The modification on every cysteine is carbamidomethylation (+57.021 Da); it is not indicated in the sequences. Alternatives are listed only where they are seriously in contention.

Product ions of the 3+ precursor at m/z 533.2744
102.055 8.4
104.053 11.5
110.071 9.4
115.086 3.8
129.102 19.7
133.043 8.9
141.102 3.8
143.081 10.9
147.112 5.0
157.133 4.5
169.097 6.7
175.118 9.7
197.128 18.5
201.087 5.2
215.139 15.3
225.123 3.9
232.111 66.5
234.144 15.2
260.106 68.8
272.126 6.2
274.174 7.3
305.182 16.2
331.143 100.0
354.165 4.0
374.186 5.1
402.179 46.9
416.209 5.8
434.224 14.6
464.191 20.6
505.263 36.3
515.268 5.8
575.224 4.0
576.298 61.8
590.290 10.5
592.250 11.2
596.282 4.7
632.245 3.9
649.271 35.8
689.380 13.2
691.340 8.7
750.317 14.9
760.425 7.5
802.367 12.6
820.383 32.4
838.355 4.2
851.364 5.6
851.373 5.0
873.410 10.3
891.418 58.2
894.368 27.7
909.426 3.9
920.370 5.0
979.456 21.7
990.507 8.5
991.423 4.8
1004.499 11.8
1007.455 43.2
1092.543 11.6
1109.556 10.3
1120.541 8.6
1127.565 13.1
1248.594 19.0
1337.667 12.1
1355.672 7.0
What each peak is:
147.112  y(1) +K
234.144  y(2) +S
305.182  y(3) +A
434.224  y(4) +E
505.263  y(5) +A
576.298  y(6) +A
689.380  y(7) +L
760.425  y(8) +A
990.507  y(10) +TE
1127.565  y(11) +H
1355.672  y(13) +EV
909.426  b(8)
129.102  y(1)-H2O
416.209  y(4)-H2O
1109.556  y(11)-H2O
1337.667  y(13)-H2O
225.123  b(2)-H2O
354.165  b(3)-H2O
590.290  b(5)-H2O
691.340  b(6)-H2O
820.383  b(7)-H2O
891.418  b(8)-H2O
1004.499  b(9)-H2O
102.055  a(1)
215.139  a(2)
272.126  AAE internal
110.071  imm(H)
Best match: ELEVHTEALAAEASK
Estimated probability: 99%
Also possible: none
Modifications: none | Formula: C68H112N18O26 | Monoisotopic mass: 1596.7995 Da | Error: +1.2 ppm | Backbone bonds with an ion: 11 of 14 | Observed mass: 1596.801 Da | Residues the ladder does not order: E1-L2, E3-V4, T6-E7
Apparently also in the isolation window: GVMMHHSNLIAGMTGQCER (4+, m/z 532.99): y(1) 175.118, y(3) 464.191, y(4) 592.250, y(5) 649.271, y(6) 750.317, b(8) 894.368, b(9) 1007.455, b(10) 1120.541, b(12) 1248.594

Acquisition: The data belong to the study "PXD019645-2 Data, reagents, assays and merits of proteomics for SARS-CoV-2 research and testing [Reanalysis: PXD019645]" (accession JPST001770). Digestion enzyme: trypsin. The instrument was Orbitrap Fusion Lumos.